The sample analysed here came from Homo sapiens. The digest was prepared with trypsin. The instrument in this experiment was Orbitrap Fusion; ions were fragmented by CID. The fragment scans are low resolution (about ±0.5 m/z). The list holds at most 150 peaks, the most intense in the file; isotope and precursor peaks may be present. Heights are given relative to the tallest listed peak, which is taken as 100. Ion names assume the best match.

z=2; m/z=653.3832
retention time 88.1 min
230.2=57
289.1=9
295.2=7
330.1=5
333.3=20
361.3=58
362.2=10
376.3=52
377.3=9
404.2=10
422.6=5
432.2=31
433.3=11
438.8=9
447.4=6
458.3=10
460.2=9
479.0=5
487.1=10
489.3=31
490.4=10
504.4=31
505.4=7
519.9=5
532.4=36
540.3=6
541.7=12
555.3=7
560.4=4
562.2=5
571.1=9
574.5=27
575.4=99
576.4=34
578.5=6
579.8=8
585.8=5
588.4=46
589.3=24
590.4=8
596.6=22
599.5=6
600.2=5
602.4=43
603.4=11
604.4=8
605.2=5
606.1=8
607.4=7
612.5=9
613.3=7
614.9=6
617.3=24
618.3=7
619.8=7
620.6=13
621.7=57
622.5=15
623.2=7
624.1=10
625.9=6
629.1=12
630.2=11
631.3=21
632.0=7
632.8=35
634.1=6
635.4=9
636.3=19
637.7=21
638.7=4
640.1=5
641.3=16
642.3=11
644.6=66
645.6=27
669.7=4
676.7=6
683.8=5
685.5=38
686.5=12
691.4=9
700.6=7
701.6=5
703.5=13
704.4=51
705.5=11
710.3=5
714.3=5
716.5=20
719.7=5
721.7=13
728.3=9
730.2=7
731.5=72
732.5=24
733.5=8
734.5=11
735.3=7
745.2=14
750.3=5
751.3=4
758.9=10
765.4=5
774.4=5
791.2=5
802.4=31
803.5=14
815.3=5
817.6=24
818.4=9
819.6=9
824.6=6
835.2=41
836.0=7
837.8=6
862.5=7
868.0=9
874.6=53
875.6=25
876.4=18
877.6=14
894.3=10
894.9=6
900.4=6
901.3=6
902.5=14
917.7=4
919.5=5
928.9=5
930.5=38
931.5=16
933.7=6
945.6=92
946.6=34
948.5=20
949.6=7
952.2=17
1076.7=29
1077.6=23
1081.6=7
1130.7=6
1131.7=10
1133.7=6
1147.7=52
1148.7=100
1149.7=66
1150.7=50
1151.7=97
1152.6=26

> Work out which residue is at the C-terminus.
It is lysine (K).

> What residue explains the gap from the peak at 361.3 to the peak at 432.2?
The spacing comes out at 70.9. That corresponds to alanine (A), residue mass 71.0.

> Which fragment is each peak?
376.3 y1, 504.4 y2, 575.4 y3, 704.4 y4, 817.6 y5, 874.6 y6, 945.6 y7, 361.3 b1, 432.2 b2, 489.3 b3, 602.4 b4, 731.5 b5, 802.4 b6, 930.5 b7, 333.3 a1, 404.2 a2, 644.6 precursor-H2O++, 362.2 b1 iso1, 377.3 y1 iso1, 433.3 b2 iso1, 490.4 b3 iso1, 505.4 y2 iso1, 576.4 y3 iso1, 603.4 b4 iso1, 705.5 y4 iso1, 732.5 b5 iso1, 803.5 b6 iso1, 875.6 y6 iso1, 931.5 b7 iso1, 946.6 y7 iso1

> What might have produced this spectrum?
[+229.1629]-MAGLEAQK[+229.1629] 99%

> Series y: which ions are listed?
y1, y2, y3, y4, y5, y6 and y7.

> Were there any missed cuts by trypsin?
None present.